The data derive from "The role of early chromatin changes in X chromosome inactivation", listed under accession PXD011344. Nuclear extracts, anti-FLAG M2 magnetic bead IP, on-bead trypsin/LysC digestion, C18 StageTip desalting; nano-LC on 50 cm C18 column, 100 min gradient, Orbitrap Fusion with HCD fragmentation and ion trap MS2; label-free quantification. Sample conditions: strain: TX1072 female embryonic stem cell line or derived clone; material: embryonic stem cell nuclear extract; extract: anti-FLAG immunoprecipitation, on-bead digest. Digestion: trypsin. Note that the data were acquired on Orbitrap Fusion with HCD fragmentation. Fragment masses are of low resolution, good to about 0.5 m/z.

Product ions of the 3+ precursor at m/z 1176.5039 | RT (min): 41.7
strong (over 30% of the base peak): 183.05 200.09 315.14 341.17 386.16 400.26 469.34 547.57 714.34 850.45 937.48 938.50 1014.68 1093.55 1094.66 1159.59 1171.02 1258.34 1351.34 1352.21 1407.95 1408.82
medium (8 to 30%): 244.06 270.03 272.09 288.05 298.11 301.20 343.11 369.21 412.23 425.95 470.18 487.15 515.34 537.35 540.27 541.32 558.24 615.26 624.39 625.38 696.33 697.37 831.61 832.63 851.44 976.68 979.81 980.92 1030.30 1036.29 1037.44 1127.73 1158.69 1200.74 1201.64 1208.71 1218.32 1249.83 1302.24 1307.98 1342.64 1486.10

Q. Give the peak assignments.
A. 400.26 (y3), 537.35 (y4), 624.39 (y5), 850.45 (y7), 425.95 (y7(2+)), 937.48 (y8), 469.34 (y8(2+)), 1093.55 (y10), 547.57 (y10(2+)), 1208.71 (y11), 1258.34 (y22(2+)), 1351.34 (y23(2+)), 1407.95 (y24(2+)), 1486.10 (y26(2+)), 200.09 (b2), 315.14 (b3), 386.16 (b4), 487.15 (b5), 244.06 (b5(2+)), 558.24 (b6), 615.26 (b7), 714.34 (b8), 980.92 (b18(2+)), 1218.32 (b22(2+)), 183.05 (b2-17), 298.11 (b3-17), 369.21 (b4-17), 540.27 (b6-18), 696.33 (b8-18), 1014.68 (y18(2+) or y27(3+)), 851.44 (y7 M+1), 1094.66 (y10 M+1)

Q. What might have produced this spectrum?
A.
#1 AQDATAGVLWNEEDTDEDEDDDGVSPESHPRK: very strong

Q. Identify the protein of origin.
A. 28S rRNA (cytosine-C(5))-methyltransferase (Nop2, Q922K7), residues 155 to 186.